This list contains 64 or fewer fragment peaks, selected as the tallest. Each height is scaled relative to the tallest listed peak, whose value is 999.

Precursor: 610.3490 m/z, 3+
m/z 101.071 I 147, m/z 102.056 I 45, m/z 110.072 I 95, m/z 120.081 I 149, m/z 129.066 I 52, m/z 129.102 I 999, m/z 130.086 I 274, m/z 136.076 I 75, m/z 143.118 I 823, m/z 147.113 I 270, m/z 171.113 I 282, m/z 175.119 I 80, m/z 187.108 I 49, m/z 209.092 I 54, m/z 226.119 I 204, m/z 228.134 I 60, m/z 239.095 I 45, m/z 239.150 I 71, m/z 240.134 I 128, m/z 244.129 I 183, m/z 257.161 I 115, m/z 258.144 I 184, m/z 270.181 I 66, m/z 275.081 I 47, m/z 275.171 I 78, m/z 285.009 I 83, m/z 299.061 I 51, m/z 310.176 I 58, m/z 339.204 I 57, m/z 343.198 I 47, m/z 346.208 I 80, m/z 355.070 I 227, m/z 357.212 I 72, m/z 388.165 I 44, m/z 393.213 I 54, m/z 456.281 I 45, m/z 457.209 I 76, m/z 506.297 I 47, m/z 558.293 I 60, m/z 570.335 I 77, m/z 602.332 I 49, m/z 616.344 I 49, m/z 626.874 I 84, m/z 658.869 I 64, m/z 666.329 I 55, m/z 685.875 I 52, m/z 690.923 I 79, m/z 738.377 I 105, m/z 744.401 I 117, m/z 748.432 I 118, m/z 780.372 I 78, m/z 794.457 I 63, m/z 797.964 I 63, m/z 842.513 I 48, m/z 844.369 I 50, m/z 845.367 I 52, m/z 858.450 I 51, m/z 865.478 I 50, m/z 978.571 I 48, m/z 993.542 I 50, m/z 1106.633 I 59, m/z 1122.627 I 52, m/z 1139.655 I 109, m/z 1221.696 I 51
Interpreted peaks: 147.113 [y(1) +K] | 275.171 [y(2) +Q] | 346.208 [y(3) +A] | 842.513 [y(7)] | 602.332 [y(10)^2 +M[Oxidation]VD] | 658.869 [y(11)^2 +I] | 171.113 [b(2) +GL] | 270.181 [b(3) +V] | 685.875 [b(12)^2] | 129.102 [y(1)-H2O] | 130.086 [y(1)-NH3] | 257.161 [y(2)-H2O] | 258.144 [y(2)-NH3] | 1139.655 [y(10)-CH4SO] | 626.874 [y(11)-CH4SO^2] | 143.118 [a(2)] | 343.198 [internal VDK] | 357.212 [internal DKI] | 456.281 [internal LVDK] | 101.071 [Q immonium]
First choice: GLVDKIM[Oxidation]VDRINLAQK
Estimated probability: 0.99
Modified residues: oxidation on M7
Molecular formula: C79H141N23O24S
Monoisotopic mass: 1828.0241 Da
Intensity explained: 54%
Species: Homo sapiens
Residues the ladder does not order: G1-L2, D4-K5, M7-D9, R10-N12

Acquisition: The sample was obtained from Homo sapiens. Sample details: material: fibroblast cells; treatment: interleukin 1-beta; extract: nuclear protein fraction; method: data-dependent LC-MS/MS, Q Exactive, label-free. Peptides were generated by digestion with trypsin. Method used for fragmentation: HCD.